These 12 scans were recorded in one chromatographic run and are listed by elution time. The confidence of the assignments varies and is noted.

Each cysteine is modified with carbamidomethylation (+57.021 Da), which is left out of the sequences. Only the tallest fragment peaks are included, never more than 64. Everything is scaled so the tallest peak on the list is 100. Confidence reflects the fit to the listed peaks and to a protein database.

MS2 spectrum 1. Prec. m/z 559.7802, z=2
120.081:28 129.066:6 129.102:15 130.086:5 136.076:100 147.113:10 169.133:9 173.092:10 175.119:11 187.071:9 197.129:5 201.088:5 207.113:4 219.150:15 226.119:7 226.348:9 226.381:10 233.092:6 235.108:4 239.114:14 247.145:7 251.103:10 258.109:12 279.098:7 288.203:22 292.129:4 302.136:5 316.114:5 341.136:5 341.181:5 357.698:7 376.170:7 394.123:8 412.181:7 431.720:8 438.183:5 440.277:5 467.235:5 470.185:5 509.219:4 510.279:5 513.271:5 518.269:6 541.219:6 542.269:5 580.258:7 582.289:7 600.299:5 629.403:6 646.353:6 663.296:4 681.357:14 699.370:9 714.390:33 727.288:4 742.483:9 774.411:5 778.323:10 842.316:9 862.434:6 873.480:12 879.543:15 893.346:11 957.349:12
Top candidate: EGAFPVTQNR, weak, 55%; something else, weak, 45%
Measured neutral mass: 1117.546 Da
Peak identities:
120.081 28 F immonium
129.066 6 unassigned
129.102 15 unassigned
130.086 5 unassigned
136.076 100 unassigned
147.113 10 unassigned
169.133 9 unassigned
173.092 10 unassigned
175.119 11 y1+
187.071 9 b2+
197.129 5 unassigned
201.088 5 unassigned
207.113 4 unassigned
219.150 15 unassigned
226.119 7 unassigned
226.348 9 unassigned
226.381 10 unassigned
233.092 6 unassigned
235.108 4 unassigned
239.114 14 unassigned
247.145 7 unassigned
251.103 10 unassigned
258.109 12 b3+
279.098 7 unassigned
288.203 22 unassigned
292.129 4 unassigned
302.136 5 unassigned
316.114 5 unassigned
341.136 5 unassigned
341.181 5 unassigned
357.698 7 y6++
376.170 7 unassigned
394.123 8 unassigned
412.181 7 unassigned
431.720 8 unassigned
438.183 5 unassigned
440.277 5 unassigned
467.235 5 unassigned
470.185 5 unassigned
509.219 4 unassigned
510.279 5 unassigned
513.271 5 unassigned
518.269 6 y4+
541.219 6 unassigned
542.269 5 unassigned
580.258 7 unassigned
582.289 7 unassigned
600.299 5 unassigned
629.403 6 unassigned
646.353 6 unassigned
663.296 4 unassigned
681.357 14 unassigned
699.370 9 unassigned
714.390 33 y6+
727.288 4 unassigned
742.483 9 unassigned
774.411 5 unassigned
778.323 10 unassigned
842.316 9 unassigned
862.434 6 unassigned
873.480 12 unassigned
879.543 15 unassigned
893.346 11 unassigned
957.349 12 unassigned
Likely co-fragmented peptide: YDDM[Oxidation]AACMK (2+), giving y1+ 147.113, b2+ 279.098, b3+ 394.123, y3+ 438.183, y4+ 509.219, y5+ 580.258, y7+ 842.316, y8+ 957.349

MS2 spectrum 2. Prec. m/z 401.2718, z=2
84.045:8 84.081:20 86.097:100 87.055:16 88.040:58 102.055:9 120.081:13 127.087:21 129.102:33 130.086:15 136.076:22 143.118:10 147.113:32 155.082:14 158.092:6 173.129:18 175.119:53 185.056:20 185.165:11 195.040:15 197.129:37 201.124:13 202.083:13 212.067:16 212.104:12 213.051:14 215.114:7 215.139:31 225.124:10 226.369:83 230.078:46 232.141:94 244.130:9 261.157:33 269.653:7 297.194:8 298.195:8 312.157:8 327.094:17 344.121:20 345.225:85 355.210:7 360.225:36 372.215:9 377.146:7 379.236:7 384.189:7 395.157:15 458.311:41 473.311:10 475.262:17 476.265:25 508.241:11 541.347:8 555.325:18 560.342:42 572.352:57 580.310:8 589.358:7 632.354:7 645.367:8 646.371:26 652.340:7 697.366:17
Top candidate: none found
Measured neutral mass: 800.529 Da

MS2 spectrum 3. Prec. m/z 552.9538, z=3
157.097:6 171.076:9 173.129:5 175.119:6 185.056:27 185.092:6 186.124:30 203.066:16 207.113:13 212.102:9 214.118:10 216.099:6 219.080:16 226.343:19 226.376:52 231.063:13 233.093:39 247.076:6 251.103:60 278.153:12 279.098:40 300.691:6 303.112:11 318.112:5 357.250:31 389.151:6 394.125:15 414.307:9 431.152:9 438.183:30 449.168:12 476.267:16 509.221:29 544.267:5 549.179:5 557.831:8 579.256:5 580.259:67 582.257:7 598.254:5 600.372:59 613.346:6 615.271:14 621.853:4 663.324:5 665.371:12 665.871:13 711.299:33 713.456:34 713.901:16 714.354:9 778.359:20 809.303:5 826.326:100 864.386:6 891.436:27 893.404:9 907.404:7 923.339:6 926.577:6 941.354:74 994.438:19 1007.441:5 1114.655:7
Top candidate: no peptide assigned
Measured neutral mass: 1655.840 Da
Several fragments fit a peptide of similar m/z: YDDMAACMK (2+), giving y2+ 278.153, b2+ 279.098, b3+ 394.125, y3+ 438.183, y4+ 509.221, y5+ 580.259, y6+ 711.299, y7+ 826.326, y8+ 941.354

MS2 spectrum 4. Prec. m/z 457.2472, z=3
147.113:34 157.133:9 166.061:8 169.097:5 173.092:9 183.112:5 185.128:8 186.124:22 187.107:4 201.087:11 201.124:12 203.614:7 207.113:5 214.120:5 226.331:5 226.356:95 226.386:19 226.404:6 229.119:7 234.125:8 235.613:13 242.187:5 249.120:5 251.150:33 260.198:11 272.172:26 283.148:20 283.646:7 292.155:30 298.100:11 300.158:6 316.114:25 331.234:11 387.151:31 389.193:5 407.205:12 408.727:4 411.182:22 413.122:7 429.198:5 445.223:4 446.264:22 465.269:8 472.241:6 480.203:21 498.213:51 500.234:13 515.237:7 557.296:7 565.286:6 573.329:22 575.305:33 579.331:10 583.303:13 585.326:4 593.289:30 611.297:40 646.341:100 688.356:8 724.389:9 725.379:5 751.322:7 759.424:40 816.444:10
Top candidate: not identified
Measured neutral mass: 1368.720 Da

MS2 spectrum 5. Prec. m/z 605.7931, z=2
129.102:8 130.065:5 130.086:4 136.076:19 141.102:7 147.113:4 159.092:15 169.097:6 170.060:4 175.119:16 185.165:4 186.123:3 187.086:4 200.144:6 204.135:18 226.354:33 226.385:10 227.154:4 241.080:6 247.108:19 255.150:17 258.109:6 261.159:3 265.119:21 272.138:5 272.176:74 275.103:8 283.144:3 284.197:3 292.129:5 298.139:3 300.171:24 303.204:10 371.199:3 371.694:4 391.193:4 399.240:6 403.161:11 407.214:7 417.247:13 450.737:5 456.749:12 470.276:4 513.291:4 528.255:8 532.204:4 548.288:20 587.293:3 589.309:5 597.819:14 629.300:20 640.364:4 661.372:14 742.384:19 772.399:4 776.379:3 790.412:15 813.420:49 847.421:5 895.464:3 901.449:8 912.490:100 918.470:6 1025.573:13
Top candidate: YQELMEELR, weak, 55%; something else, weak, 45%
Measured neutral mass: 1209.572 Da
Peak identities:
129.102 8 unassigned
130.065 5 unassigned
130.086 4 unassigned
136.076 19 Y immonium
141.102 7 unassigned
147.113 4 unassigned
159.092 15 unassigned
169.097 6 unassigned
170.060 4 unassigned
175.119 16 y1+
185.165 4 unassigned
186.123 3 unassigned
187.086 4 unassigned
200.144 6 unassigned
204.135 18 unassigned
226.354 33 unassigned
226.385 10 unassigned
227.154 4 unassigned
241.080 6 unassigned
247.108 19 unassigned
255.150 17 unassigned
258.109 6 unassigned
261.159 3 unassigned
265.119 21 unassigned
272.138 5 unassigned
272.176 74 unassigned
275.103 8 b2-NH3+
283.144 3 unassigned
284.197 3 unassigned
292.129 5 b2+
298.139 3 unassigned
300.171 24 unassigned
303.204 10 unassigned
371.199 3 unassigned
371.694 4 unassigned
391.193 4 unassigned
399.240 6 y3-H2O+
403.161 11 b3-H2O+
407.214 7 unassigned
417.247 13 y3+
450.737 5 unassigned
456.749 12 unassigned
470.276 4 unassigned
513.291 4 unassigned
528.255 8 unassigned
532.204 4 unassigned
548.288 20 unassigned
587.293 3 unassigned
589.309 5 unassigned
597.819 14 unassigned
629.300 20 unassigned
640.364 4 unassigned
661.372 14 unassigned
742.384 19 unassigned
772.399 4 y6-H2O+
776.379 3 unassigned
790.412 15 y6+
813.420 49 unassigned
847.421 5 unassigned
895.464 3 unassigned
901.449 8 y7-H2O+
912.490 100 unassigned
918.470 6 unassigned
1025.573 13 unassigned
Likely co-fragmented peptide: WIVALTHSER (2+), giving b2+ 300.171, y3+ 391.193, b4+ 470.276, y4+ 528.255, y5+ 629.300, y6+ 742.384, y7+ 813.420, y8+ 912.490, y9+ 1025.573

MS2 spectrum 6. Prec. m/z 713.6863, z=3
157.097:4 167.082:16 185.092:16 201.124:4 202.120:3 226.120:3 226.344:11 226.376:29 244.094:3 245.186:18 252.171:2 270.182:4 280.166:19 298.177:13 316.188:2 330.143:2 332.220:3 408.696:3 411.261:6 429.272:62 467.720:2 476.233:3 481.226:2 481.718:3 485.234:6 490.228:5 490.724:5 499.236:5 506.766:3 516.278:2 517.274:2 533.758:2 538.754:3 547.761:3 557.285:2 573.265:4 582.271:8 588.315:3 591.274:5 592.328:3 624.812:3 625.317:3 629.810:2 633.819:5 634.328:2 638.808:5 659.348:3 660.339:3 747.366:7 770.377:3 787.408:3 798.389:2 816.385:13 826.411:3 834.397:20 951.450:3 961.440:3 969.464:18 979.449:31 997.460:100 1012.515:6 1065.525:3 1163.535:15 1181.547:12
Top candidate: none found
Measured neutral mass: 2138.037 Da

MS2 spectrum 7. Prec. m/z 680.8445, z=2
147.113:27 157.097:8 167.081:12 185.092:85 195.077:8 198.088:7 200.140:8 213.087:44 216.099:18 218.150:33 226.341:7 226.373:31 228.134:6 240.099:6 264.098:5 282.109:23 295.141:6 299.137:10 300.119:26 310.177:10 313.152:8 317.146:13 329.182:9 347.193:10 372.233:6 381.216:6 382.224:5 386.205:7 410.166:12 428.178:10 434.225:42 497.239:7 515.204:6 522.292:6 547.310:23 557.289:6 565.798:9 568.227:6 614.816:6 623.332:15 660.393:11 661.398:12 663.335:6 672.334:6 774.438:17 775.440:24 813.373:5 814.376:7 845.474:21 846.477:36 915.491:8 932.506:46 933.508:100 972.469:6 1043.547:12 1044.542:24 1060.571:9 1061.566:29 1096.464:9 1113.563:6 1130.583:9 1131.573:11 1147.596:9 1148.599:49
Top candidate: no peptide assigned
Measured neutral mass: 1359.674 Da

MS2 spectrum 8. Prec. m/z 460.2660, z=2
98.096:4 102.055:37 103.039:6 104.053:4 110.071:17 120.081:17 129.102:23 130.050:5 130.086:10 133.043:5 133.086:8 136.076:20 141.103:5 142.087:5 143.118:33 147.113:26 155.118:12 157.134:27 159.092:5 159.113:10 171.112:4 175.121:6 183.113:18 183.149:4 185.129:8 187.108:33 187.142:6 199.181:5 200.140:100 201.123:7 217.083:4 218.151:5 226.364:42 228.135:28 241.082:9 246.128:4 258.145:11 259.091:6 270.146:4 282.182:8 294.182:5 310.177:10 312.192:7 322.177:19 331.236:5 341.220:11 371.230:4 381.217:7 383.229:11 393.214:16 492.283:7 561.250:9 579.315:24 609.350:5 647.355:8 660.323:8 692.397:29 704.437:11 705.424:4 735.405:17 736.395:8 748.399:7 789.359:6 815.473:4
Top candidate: unidentified
Measured neutral mass: 918.517 Da

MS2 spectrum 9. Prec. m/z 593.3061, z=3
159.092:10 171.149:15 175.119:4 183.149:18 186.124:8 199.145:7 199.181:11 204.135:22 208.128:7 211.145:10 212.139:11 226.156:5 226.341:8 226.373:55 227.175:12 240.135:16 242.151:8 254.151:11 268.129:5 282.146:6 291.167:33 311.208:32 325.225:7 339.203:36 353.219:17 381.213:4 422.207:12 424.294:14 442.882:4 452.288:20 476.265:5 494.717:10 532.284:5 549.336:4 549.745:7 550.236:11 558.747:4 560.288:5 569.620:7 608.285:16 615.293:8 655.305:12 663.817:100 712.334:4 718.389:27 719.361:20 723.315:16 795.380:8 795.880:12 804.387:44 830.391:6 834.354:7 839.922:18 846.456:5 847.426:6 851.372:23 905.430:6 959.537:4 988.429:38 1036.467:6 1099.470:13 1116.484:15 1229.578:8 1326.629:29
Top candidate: unassigned
Measured neutral mass: 1776.896 Da

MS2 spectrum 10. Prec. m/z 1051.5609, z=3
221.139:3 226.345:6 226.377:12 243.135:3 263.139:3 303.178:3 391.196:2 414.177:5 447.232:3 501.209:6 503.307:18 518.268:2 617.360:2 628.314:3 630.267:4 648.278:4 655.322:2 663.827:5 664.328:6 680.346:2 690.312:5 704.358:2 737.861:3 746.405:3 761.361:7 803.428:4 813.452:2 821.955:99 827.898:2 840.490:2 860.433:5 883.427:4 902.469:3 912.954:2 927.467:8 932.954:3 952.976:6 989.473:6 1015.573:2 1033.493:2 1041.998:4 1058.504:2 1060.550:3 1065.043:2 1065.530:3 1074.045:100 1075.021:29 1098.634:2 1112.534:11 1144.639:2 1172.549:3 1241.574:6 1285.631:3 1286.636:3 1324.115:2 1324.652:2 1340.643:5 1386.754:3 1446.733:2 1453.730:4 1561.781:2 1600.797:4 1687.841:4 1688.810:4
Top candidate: unassigned
Measured neutral mass: 3151.661 Da

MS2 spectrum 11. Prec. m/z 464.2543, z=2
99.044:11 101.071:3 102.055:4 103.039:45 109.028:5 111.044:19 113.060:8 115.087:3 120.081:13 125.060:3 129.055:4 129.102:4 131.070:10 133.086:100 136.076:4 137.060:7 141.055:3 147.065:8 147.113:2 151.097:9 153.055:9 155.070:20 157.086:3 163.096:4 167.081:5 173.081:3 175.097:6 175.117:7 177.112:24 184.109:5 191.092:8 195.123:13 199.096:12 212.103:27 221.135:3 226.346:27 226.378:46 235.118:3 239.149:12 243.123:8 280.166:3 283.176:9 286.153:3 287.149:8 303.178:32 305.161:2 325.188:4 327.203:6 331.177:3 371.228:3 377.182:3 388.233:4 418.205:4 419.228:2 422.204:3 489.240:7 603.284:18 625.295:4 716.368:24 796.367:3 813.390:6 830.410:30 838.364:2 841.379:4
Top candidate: no reliable match
Measured neutral mass: 926.494 Da

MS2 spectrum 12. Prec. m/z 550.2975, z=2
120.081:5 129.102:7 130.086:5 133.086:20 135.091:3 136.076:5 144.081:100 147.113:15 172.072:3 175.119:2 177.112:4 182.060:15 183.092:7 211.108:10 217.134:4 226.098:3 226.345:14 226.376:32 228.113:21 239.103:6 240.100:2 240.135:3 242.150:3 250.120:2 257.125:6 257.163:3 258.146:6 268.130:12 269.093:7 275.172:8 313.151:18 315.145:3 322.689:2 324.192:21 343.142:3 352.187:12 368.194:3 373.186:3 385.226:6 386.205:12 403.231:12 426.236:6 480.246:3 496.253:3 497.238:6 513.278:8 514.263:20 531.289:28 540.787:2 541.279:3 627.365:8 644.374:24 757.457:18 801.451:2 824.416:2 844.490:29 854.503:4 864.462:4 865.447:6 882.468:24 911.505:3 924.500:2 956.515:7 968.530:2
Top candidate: unidentified
Measured neutral mass: 1098.580 Da

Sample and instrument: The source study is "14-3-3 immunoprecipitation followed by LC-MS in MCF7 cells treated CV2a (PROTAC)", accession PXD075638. The sample comes from Homo sapiens. Experimental condition: strain: MCF7; material: cells; extract: pan-14-3-3 immunoprecipitation. The digest was prepared with trypsin. Instrument used: Orbitrap Exploris 480. Fragmentation used: HCD.